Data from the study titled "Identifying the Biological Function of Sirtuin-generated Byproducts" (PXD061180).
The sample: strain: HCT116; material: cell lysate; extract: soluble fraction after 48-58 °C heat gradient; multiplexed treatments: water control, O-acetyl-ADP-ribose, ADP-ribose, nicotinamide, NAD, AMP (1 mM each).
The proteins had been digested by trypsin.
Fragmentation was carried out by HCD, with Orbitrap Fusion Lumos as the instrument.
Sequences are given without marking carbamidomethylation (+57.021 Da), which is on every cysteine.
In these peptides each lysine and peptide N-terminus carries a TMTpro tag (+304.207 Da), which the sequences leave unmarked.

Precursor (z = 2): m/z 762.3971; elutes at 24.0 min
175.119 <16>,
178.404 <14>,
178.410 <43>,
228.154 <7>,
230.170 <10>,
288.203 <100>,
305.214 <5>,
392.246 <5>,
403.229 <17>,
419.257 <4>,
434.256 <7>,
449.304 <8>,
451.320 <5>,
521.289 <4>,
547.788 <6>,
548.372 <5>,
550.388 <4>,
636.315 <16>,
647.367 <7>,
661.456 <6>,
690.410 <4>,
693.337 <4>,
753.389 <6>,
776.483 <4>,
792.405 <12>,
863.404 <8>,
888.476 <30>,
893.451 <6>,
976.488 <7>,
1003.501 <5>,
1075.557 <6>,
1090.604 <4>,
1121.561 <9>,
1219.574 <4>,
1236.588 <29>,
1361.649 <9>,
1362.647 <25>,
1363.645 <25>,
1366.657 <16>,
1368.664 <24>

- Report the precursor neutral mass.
  1522.780 Da; that is (m/z − 1.00728) times 2.

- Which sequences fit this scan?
  SEDGVTLDDIR (confidence 0.99)

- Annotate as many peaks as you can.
  m/z 288.203: y2
m/z 888.476: y8
m/z 1236.588: b9
m/z 403.229: y3
m/z 175.119: y1
m/z 636.315: b3
m/z 792.405: b5
m/z 1121.561: b8
m/z 893.451: b6
m/z 753.389: prec-18(2+)
m/z 305.214: cleaved tag
m/z 1003.501: y9
m/z 392.246: b1
m/z 693.337: b4
m/z 521.289: b2

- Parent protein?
  Serine/threonine-protein phosphatase 5 (PPP5C, P53041), residues 357 to 367.

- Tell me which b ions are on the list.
  b1, b2, b3, b4, b5, b6, b8 and b9.

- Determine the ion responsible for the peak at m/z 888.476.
  The ion observed at m/z 888.476 is y8. It represents the last 8 residues (GVTLDDIR), charge 1+.

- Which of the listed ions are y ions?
  y1, y2, y3, y8 and y9.